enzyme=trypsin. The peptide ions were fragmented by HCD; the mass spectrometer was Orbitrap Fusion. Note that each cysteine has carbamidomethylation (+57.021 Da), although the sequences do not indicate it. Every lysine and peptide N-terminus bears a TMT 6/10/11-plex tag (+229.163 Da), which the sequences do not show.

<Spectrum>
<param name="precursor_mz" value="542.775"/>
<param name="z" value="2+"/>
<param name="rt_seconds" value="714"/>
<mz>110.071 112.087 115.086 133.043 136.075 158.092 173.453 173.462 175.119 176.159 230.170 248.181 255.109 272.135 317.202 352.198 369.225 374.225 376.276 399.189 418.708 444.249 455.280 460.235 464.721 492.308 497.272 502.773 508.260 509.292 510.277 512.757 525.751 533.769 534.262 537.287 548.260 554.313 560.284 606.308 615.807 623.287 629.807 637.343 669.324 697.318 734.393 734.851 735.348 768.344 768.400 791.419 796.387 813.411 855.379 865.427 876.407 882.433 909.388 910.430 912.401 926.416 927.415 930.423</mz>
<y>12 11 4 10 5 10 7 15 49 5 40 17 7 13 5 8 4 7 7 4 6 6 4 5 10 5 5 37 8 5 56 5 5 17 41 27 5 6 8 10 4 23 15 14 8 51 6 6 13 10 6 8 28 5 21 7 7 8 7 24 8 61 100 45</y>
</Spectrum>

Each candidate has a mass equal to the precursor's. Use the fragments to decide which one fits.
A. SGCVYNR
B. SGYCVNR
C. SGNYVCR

B
Matching the b and y ions to the spectrum gives 7 for A, 9 for B and 5 for C.

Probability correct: 99%
Fragment ions: {"imm. R-NH3": 112.087, "imm. C(cam)": 133.043, "imm. Y": 136.075, "y1-NH3": 158.092, "y1": 175.119, "whole tag": 230.170, "y2-NH3": 272.135, "b1": 317.202, "b2": 374.225, "a3": 509.292, "precursor-H2O++": 533.769, "precursor-NH3++": 534.262, "b3": 537.287, "y4": 548.260, "a4": 669.324, "b4": 697.318, "y6": 768.344, "b5": 796.387, "a6": 882.433, "b6": 910.430}
Probable co-eluting peptide: YDDGRGPPGNPPR, 3+, precursor 542.94. Ions: y3 369.225, b2 508.260, b3 623.287, y6 637.343, y7 734.393, y8 791.419